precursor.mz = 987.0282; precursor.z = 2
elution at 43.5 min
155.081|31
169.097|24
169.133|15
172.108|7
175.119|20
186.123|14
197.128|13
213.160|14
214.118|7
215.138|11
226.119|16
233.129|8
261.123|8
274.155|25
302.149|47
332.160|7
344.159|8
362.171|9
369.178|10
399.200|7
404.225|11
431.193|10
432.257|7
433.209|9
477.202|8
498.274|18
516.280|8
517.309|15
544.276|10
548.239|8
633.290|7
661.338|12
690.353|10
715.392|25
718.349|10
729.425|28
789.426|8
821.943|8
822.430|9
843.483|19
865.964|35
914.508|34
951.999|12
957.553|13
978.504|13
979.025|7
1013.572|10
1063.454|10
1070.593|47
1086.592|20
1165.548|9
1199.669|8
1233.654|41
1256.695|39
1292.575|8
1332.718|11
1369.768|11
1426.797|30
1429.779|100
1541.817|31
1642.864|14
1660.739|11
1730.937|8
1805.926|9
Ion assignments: 175.119 = y1 +R, 432.257 = y4 +SGI, 729.425 = y7 +PTV, 914.508 = y9 +AN, 1013.572 = y10 +V, 1070.593 = y11 +G, 1233.654 = y12 +Y, 1332.718 = y13 +V, 1429.779 = y14 +P, 715.392 = y14²⁺, 865.964 = y17²⁺ +PGF, 544.276 = b5, 215.138 = a2, 516.280 = a5, 155.081 = PG internal, 169.133 = PV-CO internal, 197.128 = PV internal, 302.149 = PGF internal, 399.200 = PGFP internal, 498.274 = PGFPV internal, 661.338 = PGFPVY internal
Sequences that fit:
#1 EIPGFPVYGVANPTVSGIR (99%)
Mods: none
Molecular formula: C91H141N23O26
Theoretical neutral mass: 1972.0418 Da
Matched intensity: 50%
Cleavages seen: 10 of 18
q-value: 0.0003

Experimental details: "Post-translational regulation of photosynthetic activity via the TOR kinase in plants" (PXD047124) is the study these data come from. Organism: Nicotiana benthamiana. The sample: material: leaf; treatment: biotin labelling; time: 2 h; extract: streptavidin enrichment of biotinylated proteins. Proteins were cut into peptides with trypsin. Fragment spectra were generated by HCD and measured on Q Exactive.